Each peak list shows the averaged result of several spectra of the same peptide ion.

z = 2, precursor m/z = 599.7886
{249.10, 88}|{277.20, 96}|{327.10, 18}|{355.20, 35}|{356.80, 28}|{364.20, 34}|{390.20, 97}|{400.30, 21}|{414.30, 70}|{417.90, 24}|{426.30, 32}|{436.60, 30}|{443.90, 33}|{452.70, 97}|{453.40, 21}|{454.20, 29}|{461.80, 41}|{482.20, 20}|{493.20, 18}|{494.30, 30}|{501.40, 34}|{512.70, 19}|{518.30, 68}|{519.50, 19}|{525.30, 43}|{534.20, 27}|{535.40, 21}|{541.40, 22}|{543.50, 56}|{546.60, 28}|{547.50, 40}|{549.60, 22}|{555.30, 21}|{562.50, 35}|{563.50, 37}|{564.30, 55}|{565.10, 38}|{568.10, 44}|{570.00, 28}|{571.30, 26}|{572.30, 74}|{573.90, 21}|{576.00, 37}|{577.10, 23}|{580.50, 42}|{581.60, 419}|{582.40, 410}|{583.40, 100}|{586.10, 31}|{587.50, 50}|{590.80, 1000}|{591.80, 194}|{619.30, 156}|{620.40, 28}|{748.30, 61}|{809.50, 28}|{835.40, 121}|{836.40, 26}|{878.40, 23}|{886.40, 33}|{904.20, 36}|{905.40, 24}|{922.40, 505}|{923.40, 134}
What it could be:
- LYSSETQSQR 99%
Calculated monoisotopic mass: 1197.5626 Da
Matched intensity: 50%
From protein: Rho-GTPase-activating protein 8 (rga8, Q09697)
Organism: Schizosaccharomyces pombe
Residues whose order the peaks leave open: L1-Y2, S8-R10
Peak assignments:
{249.10, 88} a2|{277.20, 96} b2|{327.10, 18} unassigned|{355.20, 35} unassigned|{356.80, 28} unassigned|{364.20, 34} b3|{390.20, 97} y3|{400.30, 21} unassigned|{414.30, 70} unassigned|{417.90, 24} unassigned|{426.30, 32} unassigned|{436.60, 30} unassigned|{443.90, 33} unassigned|{452.70, 97} y8-H2O++|{453.40, 21} unassigned|{454.20, 29} unassigned|{461.80, 41} unassigned|{482.20, 20} unassigned|{493.20, 18} unassigned|{494.30, 30} unassigned|{501.40, 34} unassigned|{512.70, 19} unassigned|{518.30, 68} y4|{519.50, 19} unassigned|{525.30, 43} unassigned|{534.20, 27} unassigned|{535.40, 21} unassigned|{541.40, 22} unassigned|{543.50, 56} unassigned|{546.60, 28} unassigned|{547.50, 40} unassigned|{549.60, 22} unassigned|{555.30, 21} unassigned|{562.50, 35} unassigned|{563.50, 37} unassigned|{564.30, 55} unassigned|{565.10, 38} unassigned|{568.10, 44} unassigned|{570.00, 28} unassigned|{571.30, 26} unassigned|{572.30, 74} unassigned|{573.90, 21} unassigned|{576.00, 37} unassigned|{577.10, 23} unassigned|{580.50, 42} unassigned|{581.60, 419} unassigned|{582.40, 410} unassigned|{583.40, 100} unassigned|{586.10, 31} unassigned|{587.50, 50} unassigned|{590.80, 1000} parent-H2O++|{591.80, 194} unassigned|{619.30, 156} y5|{620.40, 28} y5 M+1|{748.30, 61} y6|{809.50, 28} b7|{835.40, 121} y7|{836.40, 26} y7 M+1|{878.40, 23} b8-H2O|{886.40, 33} unassigned|{904.20, 36} unassigned|{905.40, 24} unassigned|{922.40, 505} y8|{923.40, 134} y8 M+1

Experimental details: Species sampled: Schizosaccharomyces pombe. The fragmentation method was CID. Fragments were measured at unit resolution, so match them within 0.5 m/z.